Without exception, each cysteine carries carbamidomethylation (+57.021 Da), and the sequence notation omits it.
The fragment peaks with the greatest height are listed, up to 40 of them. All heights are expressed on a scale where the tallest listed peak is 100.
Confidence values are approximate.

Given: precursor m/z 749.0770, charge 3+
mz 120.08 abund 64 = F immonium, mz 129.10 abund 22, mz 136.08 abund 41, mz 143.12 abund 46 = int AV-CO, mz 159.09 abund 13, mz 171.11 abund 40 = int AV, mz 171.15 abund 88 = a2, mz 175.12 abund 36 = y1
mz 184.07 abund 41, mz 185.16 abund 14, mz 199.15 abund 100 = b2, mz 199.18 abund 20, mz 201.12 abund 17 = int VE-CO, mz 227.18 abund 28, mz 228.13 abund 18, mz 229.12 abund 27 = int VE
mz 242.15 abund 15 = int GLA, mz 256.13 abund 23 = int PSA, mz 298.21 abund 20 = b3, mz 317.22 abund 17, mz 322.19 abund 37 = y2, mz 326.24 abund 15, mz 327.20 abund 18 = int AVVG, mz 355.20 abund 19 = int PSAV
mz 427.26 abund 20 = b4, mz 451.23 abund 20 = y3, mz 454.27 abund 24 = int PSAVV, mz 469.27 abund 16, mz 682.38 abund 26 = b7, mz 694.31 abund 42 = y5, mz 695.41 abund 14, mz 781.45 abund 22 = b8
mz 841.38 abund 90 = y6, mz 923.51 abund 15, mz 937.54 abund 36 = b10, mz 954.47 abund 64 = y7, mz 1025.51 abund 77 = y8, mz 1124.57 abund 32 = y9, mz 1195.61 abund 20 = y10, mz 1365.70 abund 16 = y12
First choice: VVVEPSAVVGLAVALFNEEFR, very high
Mods: none
Molecular formula: C104H165N25O30
Mass error: -2.8 ppm
Matched intensity: 79%
Bond coverage: 16 of 20
Observed mass: 2244.209 Da
Order not shown by the fragments: P5-A7, N17-E18

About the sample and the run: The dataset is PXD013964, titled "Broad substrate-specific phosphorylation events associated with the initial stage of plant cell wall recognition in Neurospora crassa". The sample was taken from Neurospora crassa. Sample details: strain: FGSC 2489; genotype: wild type; medium: Vogel's salts, pre-grown on 2% sucrose; treatment: D-xylose; dose: 2 mM; time: 2 minute. Cleavage enzyme: trypsin. MS instrument: Q Exactive.